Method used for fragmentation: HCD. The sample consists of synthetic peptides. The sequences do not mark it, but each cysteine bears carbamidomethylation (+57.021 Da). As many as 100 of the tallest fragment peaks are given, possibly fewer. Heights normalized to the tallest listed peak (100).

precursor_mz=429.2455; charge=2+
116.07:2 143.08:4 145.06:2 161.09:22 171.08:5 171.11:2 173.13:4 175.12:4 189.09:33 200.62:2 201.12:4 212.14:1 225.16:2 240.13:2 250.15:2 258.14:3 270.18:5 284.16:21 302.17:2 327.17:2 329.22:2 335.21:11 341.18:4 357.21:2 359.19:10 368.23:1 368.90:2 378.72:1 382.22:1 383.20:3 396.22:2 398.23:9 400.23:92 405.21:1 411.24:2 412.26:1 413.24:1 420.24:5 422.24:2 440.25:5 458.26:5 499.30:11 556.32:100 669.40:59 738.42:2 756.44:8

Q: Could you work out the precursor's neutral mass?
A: 856.476 Da, where the mass equals 2 times (m/z − 1.00728).

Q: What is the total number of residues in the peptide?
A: 8 amino acid residues.

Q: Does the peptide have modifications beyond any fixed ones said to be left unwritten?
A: No, there is none to report.

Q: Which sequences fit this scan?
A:
- TSLGVPQR 99%

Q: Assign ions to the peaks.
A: y5 (556.32); y3 (400.23); y6 (669.40); b2 (189.09); a2 (161.09); b3-H2O (284.16); y6^2+ (335.21); y4 (499.30); b4 (359.19); y7 (756.44); prec-H2O^2+ (420.24); b5 (458.26); b5-H2O (440.25); b2-H2O (171.08); int(LGV) (270.18); int(SL-CO) (173.13); y1 (175.12); b4-H2O (341.18); int(SL) (201.12); y3-NH3 (383.20); int(SLG) (258.14); int(LG) (171.11); b3 (302.17); int(SLGV) (357.21); y7-H2O (738.42); int(SLG-H2O) (240.13); y4^2+ (250.15); y7^2+ (378.72); y3-H2O (382.22)

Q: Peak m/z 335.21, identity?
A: m/z 335.21 is identified as y6^2+, representing the last 6 residues (LGVPQR), charge 2+.

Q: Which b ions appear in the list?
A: b2, b3, b4 and b5.

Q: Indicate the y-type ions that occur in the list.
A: y1, y3, y4, y5, y6 and y7.